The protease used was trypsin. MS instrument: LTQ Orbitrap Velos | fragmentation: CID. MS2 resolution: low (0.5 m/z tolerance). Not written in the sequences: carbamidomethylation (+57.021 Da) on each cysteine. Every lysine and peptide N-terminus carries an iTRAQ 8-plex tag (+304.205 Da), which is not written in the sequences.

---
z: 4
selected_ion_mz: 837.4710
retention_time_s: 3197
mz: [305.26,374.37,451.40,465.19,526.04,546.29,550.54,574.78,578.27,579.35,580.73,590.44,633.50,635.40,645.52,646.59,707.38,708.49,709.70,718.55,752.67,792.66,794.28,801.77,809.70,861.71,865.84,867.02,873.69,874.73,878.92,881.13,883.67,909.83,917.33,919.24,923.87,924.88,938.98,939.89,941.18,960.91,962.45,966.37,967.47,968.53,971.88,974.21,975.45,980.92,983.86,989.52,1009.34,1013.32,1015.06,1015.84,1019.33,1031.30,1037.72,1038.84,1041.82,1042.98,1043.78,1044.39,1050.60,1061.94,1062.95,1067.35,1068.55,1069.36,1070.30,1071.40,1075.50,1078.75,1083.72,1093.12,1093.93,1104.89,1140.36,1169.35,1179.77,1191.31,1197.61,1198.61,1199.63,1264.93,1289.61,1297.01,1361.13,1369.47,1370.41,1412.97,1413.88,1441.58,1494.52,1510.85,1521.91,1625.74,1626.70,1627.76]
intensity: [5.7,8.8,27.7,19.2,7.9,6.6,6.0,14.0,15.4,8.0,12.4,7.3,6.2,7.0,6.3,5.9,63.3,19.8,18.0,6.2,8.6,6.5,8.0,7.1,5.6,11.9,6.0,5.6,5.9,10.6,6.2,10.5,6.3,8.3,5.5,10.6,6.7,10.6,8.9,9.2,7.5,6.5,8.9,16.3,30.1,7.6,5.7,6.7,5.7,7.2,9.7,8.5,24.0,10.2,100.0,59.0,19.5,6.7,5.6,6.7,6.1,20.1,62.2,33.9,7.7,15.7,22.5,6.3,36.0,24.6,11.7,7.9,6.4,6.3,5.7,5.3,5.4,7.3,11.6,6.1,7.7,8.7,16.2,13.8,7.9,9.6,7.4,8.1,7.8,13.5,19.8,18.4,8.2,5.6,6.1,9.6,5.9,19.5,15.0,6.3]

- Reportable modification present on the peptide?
  Negative.

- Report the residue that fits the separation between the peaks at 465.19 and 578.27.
  For a gap of 113.08, the match is leucine or isoleucine (L/I), with residue mass 113.08.

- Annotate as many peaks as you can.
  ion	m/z
b3+	707.38
b6+	1068.55
b5+	967.47
y1+	451.40
b6+ M+1	1069.36
b3+ M+1	708.49
y9++	1019.33
b11+	1625.74
b1+	465.19
b16+++	966.37
b7+	1197.61
b2+	578.27
b11+ M+1	1626.70
b7+ M+1	1198.61
y6++	861.71
y11++	1140.36
y7++	919.24
y14+++	881.13
y8++	983.86
b10+	1510.85
y12+++	794.28
b6-H2O+	1050.60
b5+ M+1	968.53
y5+	1289.61
y5++	645.52
y2+	883.67

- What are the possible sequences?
  CLELFTELAEDKENYKK (confidence 0.99)

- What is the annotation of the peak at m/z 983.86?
  Ion y8++ is the peak at m/z 983.86: the last 8 residues (EDKENYKK), charge 2+.